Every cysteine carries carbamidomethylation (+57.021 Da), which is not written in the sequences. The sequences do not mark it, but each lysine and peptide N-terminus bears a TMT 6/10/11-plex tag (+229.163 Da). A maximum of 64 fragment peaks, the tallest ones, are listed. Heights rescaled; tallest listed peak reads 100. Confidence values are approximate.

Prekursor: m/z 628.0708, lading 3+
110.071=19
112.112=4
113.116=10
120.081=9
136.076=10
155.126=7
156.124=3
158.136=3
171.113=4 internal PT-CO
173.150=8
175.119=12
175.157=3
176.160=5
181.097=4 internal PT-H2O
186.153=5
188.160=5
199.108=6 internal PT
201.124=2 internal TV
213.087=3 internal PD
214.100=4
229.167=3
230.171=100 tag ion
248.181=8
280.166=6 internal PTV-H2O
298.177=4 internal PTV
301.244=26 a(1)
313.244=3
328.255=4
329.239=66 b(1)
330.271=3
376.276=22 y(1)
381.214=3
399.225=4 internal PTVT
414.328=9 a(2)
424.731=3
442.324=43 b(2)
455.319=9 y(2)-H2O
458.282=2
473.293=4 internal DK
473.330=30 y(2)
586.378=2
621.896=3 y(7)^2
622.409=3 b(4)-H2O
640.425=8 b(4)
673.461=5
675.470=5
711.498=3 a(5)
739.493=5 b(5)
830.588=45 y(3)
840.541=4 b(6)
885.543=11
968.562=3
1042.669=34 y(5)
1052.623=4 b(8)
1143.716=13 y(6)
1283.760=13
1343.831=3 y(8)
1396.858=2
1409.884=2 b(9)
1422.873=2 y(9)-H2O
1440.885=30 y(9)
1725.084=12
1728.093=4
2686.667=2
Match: VIPTVTPDKPK
Match confidence: firm
Matched intensity: 72% | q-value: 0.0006 | Measured neutral mass: 1881.191 Da | Stretches of unproven order: P7-D8

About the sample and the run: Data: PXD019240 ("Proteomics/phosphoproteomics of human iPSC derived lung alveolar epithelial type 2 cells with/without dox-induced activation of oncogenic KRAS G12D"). Species sampled: Homo sapiens. Conditions of this sample: strain: iPSC line with NKX2-1 GFP and SFTPC tdTomato reporters; material: iPSC-derived alveolar epithelial type 2 cells; genotype: doxycycline-inducible KRAS G12D in AAVS1; extract: whole proteome; tmt mix: doxycycline vs vehicle. The proteins were cleaved with trypsin. What were the spectra measured on? Q Exactive HF-X. Fragment peaks have been charge-reduced to 1+ wherever their charge could be determined.